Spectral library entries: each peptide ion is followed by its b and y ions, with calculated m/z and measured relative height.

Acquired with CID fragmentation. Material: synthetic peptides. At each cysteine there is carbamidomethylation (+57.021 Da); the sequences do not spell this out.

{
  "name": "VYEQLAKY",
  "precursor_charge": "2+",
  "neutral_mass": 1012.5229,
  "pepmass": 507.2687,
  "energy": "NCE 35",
  "mz_array": [182.081,263.139,310.176,376.203,381.213,392.182,416.732,457.735,494.297,520.240,622.356,633.324,704.361,751.398,832.456,914.462],
  "intensity_array": [68.02,28.00,35.01,4.00,20.00,10.00,49.00,4.00,14.00,5.00,16.00,23.00,77.98,73.00,100.00,9.00],
  "ann": ["y1","b2","y2","y6++","y3","b3","b7++","y7++","y4","b4","y5","b5","b6","y6","b7","y7"]
}

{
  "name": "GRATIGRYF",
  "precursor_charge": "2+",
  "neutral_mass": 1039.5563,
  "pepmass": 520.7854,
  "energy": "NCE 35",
  "mz_array": [166.086,214.130,285.167,328.182,329.150,356.714,386.215,438.246,485.251,492.275,499.299,542.272,556.320,655.356,712.421,756.404,827.441,875.485],
  "intensity_array": [6.00,15.00,4.00,2.00,16.00,100.00,5.00,18.01,4.00,5.00,32.01,38.99,15.00,25.00,3.00,33.01,56.98,1.00],
  "ann": ["y1","b2","b3","y5++","y2","b7++","b4","b8++","y3","y8++","b5","y4","b6","y5","b7","y6","y7","b8"]
}

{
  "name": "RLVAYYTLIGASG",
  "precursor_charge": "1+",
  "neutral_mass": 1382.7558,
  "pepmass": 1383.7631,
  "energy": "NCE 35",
  "mz_array": [440.298,603.361,766.425,867.472,980.556,1015.509,1093.641,1150.662,1221.699,1227.662,1308.731],
  "intensity_array": [7.69,11.54,15.38,28.86,88.48,5.77,100.00,67.29,44.24,7.69,76.90],
  "ann": ["b4","b5","b6","b7","b8","y10","b9","b10","b11","y12","b12"]
}

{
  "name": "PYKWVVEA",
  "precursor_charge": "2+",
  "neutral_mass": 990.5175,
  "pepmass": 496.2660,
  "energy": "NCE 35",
  "mz_array": [219.098,261.123,318.166,387.221,389.218,417.234,451.742,575.298,603.314,674.366,731.409,773.434,894.472,902.477],
  "intensity_array": [13.00,12.00,13.00,9.00,13.00,3.00,100.00,5.00,8.00,27.00,38.99,77.98,16.00,5.00],
  "ann": ["y2","b2","y3","b6++","b3","y4","b7++","b4","y5","b5","y6","b6","y7","b7"]
}

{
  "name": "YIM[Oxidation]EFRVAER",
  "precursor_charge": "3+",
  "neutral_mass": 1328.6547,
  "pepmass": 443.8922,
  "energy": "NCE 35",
  "mz_array": [277.155,389.222,424.190,428.705,453.743,527.261,553.233,583.803],
  "intensity_array": [7.00,14.00,2.00,2.00,6.00,100.00,2.00,14.00],
  "ann": ["b2","y6++","b3","b6++","y7++","y8++","b4","y9++"]
}

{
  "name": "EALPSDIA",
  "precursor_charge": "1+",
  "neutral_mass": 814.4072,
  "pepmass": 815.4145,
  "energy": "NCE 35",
  "mz_array": [314.171,498.256,502.251,613.283,615.335,726.367],
  "intensity_array": [1.00,2.00,100.00,12.00,18.99,75.98],
  "ann": ["b3","b5","y5","b6","y6","b7"]
}

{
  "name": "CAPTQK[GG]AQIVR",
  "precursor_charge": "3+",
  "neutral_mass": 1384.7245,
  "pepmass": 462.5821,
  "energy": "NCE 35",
  "mz_array": [175.119,232.075,258.169,274.187,293.687,329.128,387.271,400.690,414.756,430.175,436.208,478.785,500.237,515.330,529.309,556.779,558.234,577.836,586.367,606.314,613.354],
  "intensity_array": [4.00,8.00,3.00,5.00,2.00,2.00,10.00,5.00,8.00,5.00,5.00,2.00,5.00,18.99,4.00,4.00,9.00,100.00,14.00,2.00,2.00],
  "ann": ["y1","b2","y4++","y2","y5++","b3","y3","b6++","y6++","b4","b7++","y7++","b8++","y4","y8++","b9++","b5","y9++","y5","b10++","y10++"]
}

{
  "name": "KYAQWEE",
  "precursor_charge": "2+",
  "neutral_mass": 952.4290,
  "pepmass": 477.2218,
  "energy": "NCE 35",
  "mz_array": [148.060,277.103,292.166,339.174,363.203,403.695,463.182,491.261,591.241,662.278,677.341,806.383,825.341],
  "intensity_array": [25.00,13.00,9.00,5.00,17.00,33.01,56.98,42.99,16.00,11.00,42.99,100.00,1.00],
  "ann": ["y1","y2","b2","b5++","b3","b6++","y3","b4","y4","y5","b5","b6","y6"]
}

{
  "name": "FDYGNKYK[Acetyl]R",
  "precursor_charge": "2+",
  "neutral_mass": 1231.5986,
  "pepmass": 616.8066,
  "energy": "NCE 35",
  "mz_array": [263.103,345.224,375.716,404.227,426.166,444.698,485.759,508.288,543.272,597.230,636.383,750.426,807.447,888.389,970.510,1058.494],
  "intensity_array": [2.00,9.00,2.00,4.00,1.00,1.00,100.00,14.00,7.00,2.00,6.00,5.00,12.00,1.00,5.00,2.00],
  "ann": ["b2","y2","y5++","y6++","b3","b7++","y7++","y3","y8++","b5","y4","y5","y6","b7","y7","b8"]
}